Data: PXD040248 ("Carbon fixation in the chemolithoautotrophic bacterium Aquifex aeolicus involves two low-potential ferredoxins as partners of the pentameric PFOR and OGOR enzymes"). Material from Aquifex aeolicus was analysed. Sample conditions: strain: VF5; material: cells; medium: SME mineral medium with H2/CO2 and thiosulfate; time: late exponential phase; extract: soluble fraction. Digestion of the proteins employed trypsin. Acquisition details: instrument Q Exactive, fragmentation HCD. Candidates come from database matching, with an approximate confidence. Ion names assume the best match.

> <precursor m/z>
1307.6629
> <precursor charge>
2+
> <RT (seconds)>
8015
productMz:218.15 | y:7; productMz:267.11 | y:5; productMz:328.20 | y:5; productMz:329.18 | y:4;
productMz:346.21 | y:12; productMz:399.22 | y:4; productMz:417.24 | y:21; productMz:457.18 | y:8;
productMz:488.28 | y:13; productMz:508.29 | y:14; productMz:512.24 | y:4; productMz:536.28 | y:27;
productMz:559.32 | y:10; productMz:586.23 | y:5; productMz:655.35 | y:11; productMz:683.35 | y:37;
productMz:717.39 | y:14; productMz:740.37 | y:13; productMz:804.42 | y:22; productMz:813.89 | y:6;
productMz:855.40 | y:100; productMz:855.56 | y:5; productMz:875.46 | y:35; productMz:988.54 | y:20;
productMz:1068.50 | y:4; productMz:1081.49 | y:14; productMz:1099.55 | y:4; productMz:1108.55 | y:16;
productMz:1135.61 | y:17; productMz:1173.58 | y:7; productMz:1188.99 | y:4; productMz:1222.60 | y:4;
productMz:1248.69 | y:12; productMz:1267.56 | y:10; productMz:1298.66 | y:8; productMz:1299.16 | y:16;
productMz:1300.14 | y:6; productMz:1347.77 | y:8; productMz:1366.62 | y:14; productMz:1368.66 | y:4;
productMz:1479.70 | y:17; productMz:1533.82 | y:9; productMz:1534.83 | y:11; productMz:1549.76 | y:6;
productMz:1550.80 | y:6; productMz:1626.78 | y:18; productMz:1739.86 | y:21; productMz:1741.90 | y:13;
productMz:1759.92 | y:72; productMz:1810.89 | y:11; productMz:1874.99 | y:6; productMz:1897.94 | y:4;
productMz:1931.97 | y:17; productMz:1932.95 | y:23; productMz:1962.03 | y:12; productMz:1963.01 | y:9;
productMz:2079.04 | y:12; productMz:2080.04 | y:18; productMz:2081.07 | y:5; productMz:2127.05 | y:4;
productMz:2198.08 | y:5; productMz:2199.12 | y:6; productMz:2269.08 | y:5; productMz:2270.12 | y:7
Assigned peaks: 855.40 b8; 1759.92 y18; 683.35 b6; 875.46 y10; 536.28 b5; 804.42 y9; 417.24 y4; 1739.86 b16; 988.54 y11; 2080.04 y21+i; 1626.78 b15; 1135.61 y12; 1931.97 y20; 1479.70 b14; 1108.55 y22²⁺; 1299.16 precursor-NH3²⁺; 1081.49 b10; 1366.62 b13; 717.39 y8; 508.29 a5; 740.37 b7; 488.28 y5; 1741.90 y18-H2O; 2079.04 y21; 346.21 y3; 1248.69 y13; 655.35 a6; 1810.89 b17; 1534.83 y16+i; 1267.56 b12; 559.32 y6; 1533.82 y16; 457.18 internal HFGD; 1298.66 precursor-H2O²⁺; 1347.77 y14; 218.15 y2; 813.89 b15²⁺; 267.11 internal EH; 328.20 y3-H2O; 2198.08 b22; 2269.08 b23; 1897.94 b18; 1099.55 b22²⁺; 1222.60 y24²⁺; 2127.05 b21; 329.18 y3-NH3; 399.22 b4
Top candidate: GLVEHFGDPEGEVLFIASGTAAAQAK 0.99
PTMs: none
Precursor mass error: +1.4 ppm
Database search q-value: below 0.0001
Observed mass: 2613.311 Da